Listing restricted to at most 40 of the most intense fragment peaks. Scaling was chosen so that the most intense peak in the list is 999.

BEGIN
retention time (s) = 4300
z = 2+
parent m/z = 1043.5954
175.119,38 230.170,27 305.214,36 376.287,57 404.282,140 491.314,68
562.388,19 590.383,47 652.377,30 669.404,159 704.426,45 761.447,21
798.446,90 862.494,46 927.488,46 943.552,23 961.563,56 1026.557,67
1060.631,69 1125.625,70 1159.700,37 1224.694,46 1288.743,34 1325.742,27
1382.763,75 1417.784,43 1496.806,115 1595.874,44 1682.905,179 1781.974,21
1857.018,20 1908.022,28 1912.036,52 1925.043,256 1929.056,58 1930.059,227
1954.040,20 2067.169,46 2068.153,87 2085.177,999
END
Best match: (+304.21)-VSVNGTVVVEEPVGQLR
Estimated probability: 99%
Elemental formula: C85[13C]7H157N23[15N]2O29
Share of listed intensity explained: 49%
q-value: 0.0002
Protein: Phosphoribosylformylglycinamidine synthase (Pfas, D4AB17)
Protein positions: 991-1007
Observed mass: 2085.176 Da
Order not fixed by the main ion series: P12-L16
What each peak is: y1 = 175.119, whole tag = 305.214, a1 = 376.287, b1 = 404.282, b2 = 491.314, a3 = 562.388, b3 = 590.383, y6-17 = 652.377, y6 = 669.404, b4 = 704.426, b5 = 761.447, y7 = 798.446, b6 = 862.494, y8 = 927.488, b7-18 = 943.552, b7 = 961.563, y9 = 1026.557, b8 = 1060.631, y10 = 1125.625, b9 = 1159.700, y11 = 1224.694, b10 = 1288.743, y12 = 1325.742, y13 = 1382.763, b11 = 1417.784, y14 = 1496.806, y15 = 1595.874, y16 = 1682.905, b15-17 = 1781.974

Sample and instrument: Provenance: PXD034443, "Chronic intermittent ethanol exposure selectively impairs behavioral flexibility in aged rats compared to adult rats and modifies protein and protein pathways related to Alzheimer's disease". Organism of origin: Rattus norvegicus. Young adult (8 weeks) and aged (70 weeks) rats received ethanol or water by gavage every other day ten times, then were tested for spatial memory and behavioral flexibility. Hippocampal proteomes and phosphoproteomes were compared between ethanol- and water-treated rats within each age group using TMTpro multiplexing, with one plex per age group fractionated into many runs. Recorded for this sample: material: hippocampus; time: young adult (8 weeks old at start); tmt mix: ethanol gavage and water gavage rats; fraction: 21. Digestion enzyme: trypsin. MS/MS acquired on Q Exactive HF.